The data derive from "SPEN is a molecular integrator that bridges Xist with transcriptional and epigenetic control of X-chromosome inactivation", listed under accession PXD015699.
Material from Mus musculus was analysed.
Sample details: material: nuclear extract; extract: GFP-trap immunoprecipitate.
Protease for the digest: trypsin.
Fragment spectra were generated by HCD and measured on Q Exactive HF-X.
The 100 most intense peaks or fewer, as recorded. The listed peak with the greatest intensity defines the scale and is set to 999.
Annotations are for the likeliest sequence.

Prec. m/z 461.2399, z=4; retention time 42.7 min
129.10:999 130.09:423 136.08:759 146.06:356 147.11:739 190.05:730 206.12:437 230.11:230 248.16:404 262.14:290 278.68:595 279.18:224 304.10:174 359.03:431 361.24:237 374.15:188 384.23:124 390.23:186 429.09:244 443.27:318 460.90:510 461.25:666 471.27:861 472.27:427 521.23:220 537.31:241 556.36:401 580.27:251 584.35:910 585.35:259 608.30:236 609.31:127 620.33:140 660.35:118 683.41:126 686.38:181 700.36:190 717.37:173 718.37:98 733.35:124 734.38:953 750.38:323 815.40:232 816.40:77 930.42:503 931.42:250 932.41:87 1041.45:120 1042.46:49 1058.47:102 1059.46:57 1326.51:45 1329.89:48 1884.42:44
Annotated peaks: 147.11 -> y1, 262.14 -> y2, 390.23 -> y3, 537.31 -> y4, 700.36 -> y5, 815.40 -> y6, 930.42 -> y7, 1058.47 -> y8, 580.27 -> y9²⁺, 384.23 -> b3, 471.27 -> b4, 584.35 -> b5, 683.41 -> b6, 129.10 -> y1-H2O, 130.09 -> y1-NH3, 1041.45 -> y8-NH3, 521.23 -> y8-NH3²⁺, 443.27 -> a4, 556.36 -> a5, 230.11 -> int. TQ, 136.08 -> imm(Y), 472.27 -> b4+i, 585.35 -> b5+i, 816.40 -> y6+i, 931.42 -> y7+i, 1059.46 -> y8+i
Candidate: LRNSLVTQDDYFKDK [confident]
PTMs: none
Calculated mass: 1840.9319 Da
Explained intensity: 54%
Protein match: Deleted in azoospermia-like (Dazl, Q64368)
Taxon: Mus musculus
Measured neutral mass: 1840.930 Da